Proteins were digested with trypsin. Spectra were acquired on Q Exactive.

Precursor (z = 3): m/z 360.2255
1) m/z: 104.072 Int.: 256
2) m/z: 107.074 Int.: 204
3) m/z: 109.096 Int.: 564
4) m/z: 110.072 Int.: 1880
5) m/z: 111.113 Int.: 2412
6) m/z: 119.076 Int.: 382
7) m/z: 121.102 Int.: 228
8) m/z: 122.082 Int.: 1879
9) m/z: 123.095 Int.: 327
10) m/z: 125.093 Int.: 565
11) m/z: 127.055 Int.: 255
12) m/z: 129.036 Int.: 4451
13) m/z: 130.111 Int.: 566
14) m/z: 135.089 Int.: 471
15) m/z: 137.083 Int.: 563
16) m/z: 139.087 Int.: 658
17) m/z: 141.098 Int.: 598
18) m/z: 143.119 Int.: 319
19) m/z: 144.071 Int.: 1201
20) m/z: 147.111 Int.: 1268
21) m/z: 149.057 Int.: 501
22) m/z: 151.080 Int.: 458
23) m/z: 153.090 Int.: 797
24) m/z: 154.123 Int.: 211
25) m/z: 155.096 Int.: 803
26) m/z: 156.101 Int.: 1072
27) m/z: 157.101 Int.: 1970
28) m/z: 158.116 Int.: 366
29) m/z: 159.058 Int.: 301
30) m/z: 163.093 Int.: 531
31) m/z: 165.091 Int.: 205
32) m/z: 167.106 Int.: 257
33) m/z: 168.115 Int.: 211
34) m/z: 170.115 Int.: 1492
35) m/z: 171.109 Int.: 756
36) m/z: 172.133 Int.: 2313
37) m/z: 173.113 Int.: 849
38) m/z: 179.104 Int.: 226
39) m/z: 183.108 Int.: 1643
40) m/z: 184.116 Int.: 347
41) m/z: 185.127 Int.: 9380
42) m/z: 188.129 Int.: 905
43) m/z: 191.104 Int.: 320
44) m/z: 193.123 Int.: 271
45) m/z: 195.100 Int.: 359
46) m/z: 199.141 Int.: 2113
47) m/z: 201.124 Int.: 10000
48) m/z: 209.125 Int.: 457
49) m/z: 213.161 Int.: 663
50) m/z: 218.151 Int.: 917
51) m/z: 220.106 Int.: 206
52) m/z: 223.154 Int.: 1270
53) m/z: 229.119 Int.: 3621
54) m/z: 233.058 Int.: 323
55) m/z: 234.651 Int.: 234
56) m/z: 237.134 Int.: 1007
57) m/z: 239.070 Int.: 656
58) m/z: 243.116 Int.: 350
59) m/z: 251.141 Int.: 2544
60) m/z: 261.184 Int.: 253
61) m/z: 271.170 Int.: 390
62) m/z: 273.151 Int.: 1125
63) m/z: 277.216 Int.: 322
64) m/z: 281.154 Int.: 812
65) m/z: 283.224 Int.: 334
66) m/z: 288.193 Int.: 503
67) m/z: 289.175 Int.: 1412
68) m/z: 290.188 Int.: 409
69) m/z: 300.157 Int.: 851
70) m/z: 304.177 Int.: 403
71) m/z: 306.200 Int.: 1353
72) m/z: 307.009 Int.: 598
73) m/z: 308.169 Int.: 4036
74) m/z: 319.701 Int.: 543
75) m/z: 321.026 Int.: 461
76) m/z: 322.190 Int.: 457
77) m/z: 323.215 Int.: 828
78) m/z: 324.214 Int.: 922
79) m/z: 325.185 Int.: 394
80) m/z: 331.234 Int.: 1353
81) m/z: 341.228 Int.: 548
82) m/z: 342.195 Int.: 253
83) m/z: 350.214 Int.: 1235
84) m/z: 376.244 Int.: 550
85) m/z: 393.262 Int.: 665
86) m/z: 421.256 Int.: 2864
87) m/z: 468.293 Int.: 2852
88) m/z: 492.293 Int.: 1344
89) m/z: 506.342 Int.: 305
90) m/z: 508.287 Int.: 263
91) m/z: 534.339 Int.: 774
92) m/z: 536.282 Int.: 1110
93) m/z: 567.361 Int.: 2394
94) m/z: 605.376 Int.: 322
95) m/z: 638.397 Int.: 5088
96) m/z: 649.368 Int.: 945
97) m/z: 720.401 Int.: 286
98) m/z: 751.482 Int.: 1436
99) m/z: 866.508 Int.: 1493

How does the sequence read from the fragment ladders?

The uncharged mass of the precursor at m/z 360.2255 (3+) is 1077.655 Da.

y series, C-terminal end first, starting from the mass of water plus a proton (19.018):
y1 147.111: +128.093 = K
y2 218.151: +71.040 = A
y3 331.234: +113.083 = L/I
y4 468.293: +137.059 = H
y5 567.361: +99.068 = V
y6 638.397: +71.036 = A
y7 751.482: +113.085 = L/I
y8 866.508: +115.026 = D
Intact peptide (MH+) less the final y ion: 212.15 = possibly L/I + V

Combined: {212.15}DLAVHLAK. These steps give only the mass of each gap. Mass does not tell L from I, so L stands for either.

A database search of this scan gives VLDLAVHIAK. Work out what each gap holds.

212.15: VL, 212.152 by calculation
Whole peptide: calculated 1077.655 Da, measured 1077.655.

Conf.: 0.99
Peak labels: 110.072 is imm(H) | 147.111 is y1 | 201.124 is y2-NH3 | 213.161 is b2 | 218.151 is y2 | 234.651 is y4++ | 300.157 is int DLA | 308.169 is int AVH | 319.701 is y6++ | 322.190 is int HIA | 331.234 is y3 | 376.244 is y7++ | 421.256 is int LAVH | 468.293 is y4 | 567.361 is y5 | 638.397 is y6 | 751.482 is y7 | 866.508 is y8